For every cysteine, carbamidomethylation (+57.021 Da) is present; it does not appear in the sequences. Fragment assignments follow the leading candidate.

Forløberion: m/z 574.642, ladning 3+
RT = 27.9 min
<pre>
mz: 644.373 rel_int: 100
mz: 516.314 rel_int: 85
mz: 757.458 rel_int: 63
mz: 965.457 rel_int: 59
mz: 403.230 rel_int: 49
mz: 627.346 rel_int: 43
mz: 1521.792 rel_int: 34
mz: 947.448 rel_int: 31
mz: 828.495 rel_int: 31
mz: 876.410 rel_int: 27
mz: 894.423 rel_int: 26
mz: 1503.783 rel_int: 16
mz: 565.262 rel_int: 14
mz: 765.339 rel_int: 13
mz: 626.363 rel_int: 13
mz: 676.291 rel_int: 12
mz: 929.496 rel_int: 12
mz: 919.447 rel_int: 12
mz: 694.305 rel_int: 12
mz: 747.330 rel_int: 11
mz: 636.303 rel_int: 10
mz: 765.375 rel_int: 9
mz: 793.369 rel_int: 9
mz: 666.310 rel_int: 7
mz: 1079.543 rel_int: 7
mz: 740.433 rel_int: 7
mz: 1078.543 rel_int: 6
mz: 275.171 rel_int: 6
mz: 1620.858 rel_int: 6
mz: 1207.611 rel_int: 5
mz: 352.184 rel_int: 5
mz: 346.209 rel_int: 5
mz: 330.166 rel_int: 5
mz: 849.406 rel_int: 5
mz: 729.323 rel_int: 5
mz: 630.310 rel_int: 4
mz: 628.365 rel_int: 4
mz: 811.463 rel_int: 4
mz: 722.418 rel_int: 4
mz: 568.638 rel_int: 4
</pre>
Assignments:
y3 275.171
y4 346.209
y5 403.230
y6 516.314
y7 644.373
y8 757.458
y9 828.495
y15 1521.792
y16 1620.858
b3 330.166
b6 630.310
b7 793.369
b8 894.423
b9 965.457
b10 1078.543
y7-NH3 627.346
y8-NH3 740.433
y9-NH3 811.463
y15-H2O 1503.783
b8-H2O 876.410
b9-H2O 947.448
a7 765.375
p-H2O+++ 568.638
b10 M+1 1079.543
Best match: TVEKDGYTALQLGAGAK (99%)
Molecular formula: C75H124N20O26; Calculated mass: 1720.8996 Da; Intensity explained: 82%; Backbone bonds with an ion: 12 of 16; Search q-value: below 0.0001; Protein match: Large ribosomal subunit protein uL3 (rplC, Q9A8V3); Residues: 45-61

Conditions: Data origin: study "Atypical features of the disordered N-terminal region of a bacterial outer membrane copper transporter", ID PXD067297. The sample comes from Caulobacter vibrioides NA1000. The sample: strain: NA1000; medium: PYE. The sample was digested using trypsin. Measured on timsTOF Pro.